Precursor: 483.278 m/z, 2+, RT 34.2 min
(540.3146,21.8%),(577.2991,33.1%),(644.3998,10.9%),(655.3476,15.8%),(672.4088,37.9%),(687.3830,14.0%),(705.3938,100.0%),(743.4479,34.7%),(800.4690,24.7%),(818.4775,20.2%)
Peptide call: FLKPSVAGF (prob. 99%)
Modifications: none | Chemical formula: C48H72N10O11 | Calculated mass: 964.5382 Da | Share of listed intensity explained: 85% | Observed mass: 964.541 Da | Residues whose order the peaks leave open: P4-V6
Fragment annotation:
(540.3146,21.8%) [?],(577.2991,33.1%) [y6],(644.3998,10.9%) [?],(655.3476,15.8%) [?],(672.4088,37.9%) [b6],(687.3830,14.0%) [y7-H2O],(705.3938,100.0%) [y7],(743.4479,34.7%) [b7],(800.4690,24.7%) [b8],(818.4775,20.2%) [y8]

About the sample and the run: organism=Arabidopsis thaliana. Experimental condition: strain: Col-0; time: 2.5 weeks growth; medium: soil, 16 hour photoperiod. Digestion was done with trypsin. Acquired on Q Exactive.